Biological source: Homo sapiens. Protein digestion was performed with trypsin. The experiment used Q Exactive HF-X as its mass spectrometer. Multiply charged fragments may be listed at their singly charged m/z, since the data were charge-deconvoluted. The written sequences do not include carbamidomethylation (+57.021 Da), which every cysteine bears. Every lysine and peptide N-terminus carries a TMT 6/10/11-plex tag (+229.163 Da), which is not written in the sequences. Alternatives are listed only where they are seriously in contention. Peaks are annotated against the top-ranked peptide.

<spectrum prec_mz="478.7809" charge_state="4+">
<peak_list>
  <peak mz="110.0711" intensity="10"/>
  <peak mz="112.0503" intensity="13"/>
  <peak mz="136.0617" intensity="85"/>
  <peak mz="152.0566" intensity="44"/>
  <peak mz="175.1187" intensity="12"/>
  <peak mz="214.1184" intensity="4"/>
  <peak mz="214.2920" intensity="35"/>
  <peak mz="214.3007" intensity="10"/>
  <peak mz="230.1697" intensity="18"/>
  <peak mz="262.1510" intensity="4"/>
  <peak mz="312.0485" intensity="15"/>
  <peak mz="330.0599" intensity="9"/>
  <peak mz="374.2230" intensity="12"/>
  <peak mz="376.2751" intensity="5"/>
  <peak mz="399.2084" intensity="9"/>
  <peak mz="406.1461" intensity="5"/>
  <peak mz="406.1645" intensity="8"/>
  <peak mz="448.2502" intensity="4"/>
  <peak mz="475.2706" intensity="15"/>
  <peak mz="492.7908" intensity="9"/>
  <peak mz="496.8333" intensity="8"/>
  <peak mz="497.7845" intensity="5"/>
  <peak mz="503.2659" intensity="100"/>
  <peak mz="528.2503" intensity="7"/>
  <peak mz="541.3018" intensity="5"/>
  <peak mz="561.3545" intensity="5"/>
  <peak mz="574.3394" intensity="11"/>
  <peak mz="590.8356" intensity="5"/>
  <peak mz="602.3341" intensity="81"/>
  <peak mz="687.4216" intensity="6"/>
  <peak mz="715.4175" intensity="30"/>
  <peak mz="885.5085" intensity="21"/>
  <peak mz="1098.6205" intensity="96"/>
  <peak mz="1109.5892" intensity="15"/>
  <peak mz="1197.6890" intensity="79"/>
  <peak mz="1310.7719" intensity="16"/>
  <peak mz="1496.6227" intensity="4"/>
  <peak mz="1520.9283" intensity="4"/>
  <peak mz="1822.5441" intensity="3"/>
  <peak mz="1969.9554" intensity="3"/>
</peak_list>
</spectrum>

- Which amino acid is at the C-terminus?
  Arginine, i.e. R.

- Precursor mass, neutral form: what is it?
  The value is 1911.094 Da, the product of (m/z − 1.00728) and 4.

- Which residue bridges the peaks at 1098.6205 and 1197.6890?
  The gap is 99.0685, which matches valine (V), residue mass 99.0684.

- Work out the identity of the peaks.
  - y1 +R, 175.12
- y2 +S, 262.15
- y3 +H, 399.21
- y4 +E, 528.25
- y5 +K, 885.51
- y6²⁺ +V, 492.79
- y7 +N, 1098.62
- y8 +V, 1197.69
- y9 +L, 1310.77
- b2 +SG, 374.22
- b3 +E, 503.27
- b4 +V, 602.33
- b5 +L, 715.42
- y7-NH3²⁺, 541.30
- y8-NH3²⁺, 590.84
- a3, 475.27
- a4, 574.34
- a5, 687.42
- int(VN), 214.12
- imm H, 110.07
- intact tag, 230.17

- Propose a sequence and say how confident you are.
  SGEVLVNVKEHSR
P(correct): 99%

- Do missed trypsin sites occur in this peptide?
  1 skipped, after K9.